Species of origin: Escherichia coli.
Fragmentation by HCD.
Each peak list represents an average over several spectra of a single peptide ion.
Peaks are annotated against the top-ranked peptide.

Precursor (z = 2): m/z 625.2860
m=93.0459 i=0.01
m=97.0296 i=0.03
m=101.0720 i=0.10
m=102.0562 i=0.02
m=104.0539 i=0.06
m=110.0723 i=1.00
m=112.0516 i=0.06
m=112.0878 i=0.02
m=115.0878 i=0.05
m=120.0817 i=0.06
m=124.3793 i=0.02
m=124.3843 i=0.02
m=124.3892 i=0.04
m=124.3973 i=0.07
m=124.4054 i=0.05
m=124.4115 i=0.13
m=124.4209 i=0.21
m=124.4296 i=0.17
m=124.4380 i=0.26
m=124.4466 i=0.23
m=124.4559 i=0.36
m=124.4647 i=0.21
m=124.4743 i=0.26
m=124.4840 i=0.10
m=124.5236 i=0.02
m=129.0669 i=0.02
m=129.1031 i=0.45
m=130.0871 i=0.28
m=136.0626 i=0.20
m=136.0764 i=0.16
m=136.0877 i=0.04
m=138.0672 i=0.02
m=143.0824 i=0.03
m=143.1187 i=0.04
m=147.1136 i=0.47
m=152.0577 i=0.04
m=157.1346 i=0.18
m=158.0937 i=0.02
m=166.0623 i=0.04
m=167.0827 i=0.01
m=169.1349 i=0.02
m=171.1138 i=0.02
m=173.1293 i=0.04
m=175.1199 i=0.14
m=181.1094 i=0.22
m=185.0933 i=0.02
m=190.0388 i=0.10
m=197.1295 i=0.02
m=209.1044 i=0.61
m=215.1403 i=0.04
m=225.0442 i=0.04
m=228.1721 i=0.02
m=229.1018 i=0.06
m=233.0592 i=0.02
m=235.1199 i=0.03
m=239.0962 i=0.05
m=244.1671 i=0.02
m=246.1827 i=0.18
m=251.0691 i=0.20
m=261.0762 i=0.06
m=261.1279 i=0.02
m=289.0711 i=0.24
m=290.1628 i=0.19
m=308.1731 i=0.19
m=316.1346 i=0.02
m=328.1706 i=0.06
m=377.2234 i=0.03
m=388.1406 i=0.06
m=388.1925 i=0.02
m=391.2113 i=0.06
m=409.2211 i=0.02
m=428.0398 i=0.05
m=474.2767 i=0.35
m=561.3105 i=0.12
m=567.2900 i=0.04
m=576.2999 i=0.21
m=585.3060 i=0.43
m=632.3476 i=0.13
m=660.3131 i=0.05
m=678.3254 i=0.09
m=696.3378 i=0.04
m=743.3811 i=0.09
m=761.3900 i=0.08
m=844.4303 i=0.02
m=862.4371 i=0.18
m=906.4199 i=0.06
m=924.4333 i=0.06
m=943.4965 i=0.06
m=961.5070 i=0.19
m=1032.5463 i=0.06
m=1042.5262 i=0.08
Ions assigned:
y1	147.1136
y2	246.1827
y3	377.2234
y4	474.2767
y5	561.3105
y6	632.3476
y7	761.3900
y8	862.4371
y9	961.5070
y10	1032.5463
b2	289.0711
b3	388.1406
y1-18	129.1031
y1-17	130.0871
y2-18	228.1721
y7-18	743.3811
y8-18	844.4303
y9-18	943.4965
a1	190.0388
a2	261.0762
p-98^2+	576.2999
int SPM	316.1346
int PMV	328.1706
imm(E)	102.0562
imm(M)	104.0539
imm(H)	110.0723
Rank 1: H(+79.97)AVTEASPMVK
Certainty: very high, 99%
Modifications: phosphorylation on H1
Chemical formula: C50H85N14O19PS
Calculated mass: 1248.5574 Da
Protein match: Small ribosomal subunit protein bS6 (rpsF, P02358)
Location: 94-104
Residues whose order the peaks leave open: none